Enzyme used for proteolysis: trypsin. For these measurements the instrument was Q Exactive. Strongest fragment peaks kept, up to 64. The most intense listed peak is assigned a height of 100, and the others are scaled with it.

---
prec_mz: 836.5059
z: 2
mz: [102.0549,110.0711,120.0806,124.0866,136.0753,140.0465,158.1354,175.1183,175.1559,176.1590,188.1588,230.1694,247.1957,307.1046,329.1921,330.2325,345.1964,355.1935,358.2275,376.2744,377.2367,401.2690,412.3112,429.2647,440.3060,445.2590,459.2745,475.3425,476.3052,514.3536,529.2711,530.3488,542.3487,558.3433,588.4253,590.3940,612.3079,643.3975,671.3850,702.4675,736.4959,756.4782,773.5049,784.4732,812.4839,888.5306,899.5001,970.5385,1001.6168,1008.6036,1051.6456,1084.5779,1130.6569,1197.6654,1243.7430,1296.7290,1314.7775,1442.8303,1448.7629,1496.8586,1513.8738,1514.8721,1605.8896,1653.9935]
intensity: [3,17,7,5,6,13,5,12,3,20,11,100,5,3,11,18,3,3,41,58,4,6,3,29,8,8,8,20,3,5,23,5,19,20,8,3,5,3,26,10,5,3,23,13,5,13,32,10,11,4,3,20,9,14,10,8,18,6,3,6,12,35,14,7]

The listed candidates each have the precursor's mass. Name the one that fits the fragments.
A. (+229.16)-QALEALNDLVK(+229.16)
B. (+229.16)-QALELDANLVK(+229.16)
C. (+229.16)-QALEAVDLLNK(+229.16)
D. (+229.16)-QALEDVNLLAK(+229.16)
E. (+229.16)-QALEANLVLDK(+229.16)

Option: B; peptide: (+229.16)-QALELDANLVK(+229.16).

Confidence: 99%
Matched peaks: 376.2744 y1, 475.3425 y2, 588.4253 y3, 702.4675 y4, 773.5049 y5, 888.5306 y6, 1001.6168 y7, 1130.6569 y8, 1243.7430 y9, 1314.7775 y10, 358.2275 b1, 429.2647 b2, 542.3487 b3, 671.3850 b4, 784.4732 b5, 899.5001 b6, 970.5385 b7, 1084.5779 b8, 1197.6654 b9, 1296.7290 b10, 756.4782 y5-NH3, 330.2325 a1, 401.2690 a2, 514.3536 a3, 643.3975 a4, 102.0549 imm. E, 230.1694 cleaved tag